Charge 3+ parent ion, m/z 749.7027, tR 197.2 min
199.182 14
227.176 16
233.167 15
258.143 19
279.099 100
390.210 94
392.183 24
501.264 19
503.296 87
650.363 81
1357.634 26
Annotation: 390.210 (y4), 503.296 (y5 +I), 650.363 (y6 +F), 279.099 (b2 +YD), 392.183 (b3 +L), 199.182 (internal-LI-CO), 227.176 (internal-LI), 258.143 (internal-ISG)
Best candidate: YDLISGLKDSFENDFIASGR (prob. 90%)
Modified residues: none | Formula: C100H151N25O34 | Precursor mass error: +0.3 ppm | Share of listed intensity explained: 88% | Bonds covered: 5 of 19 | Precursor neutral mass: 2246.086 Da

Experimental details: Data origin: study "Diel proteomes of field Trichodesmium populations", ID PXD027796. The enzyme used for digestion was trypsin. Instrument used: Q Exactive HF.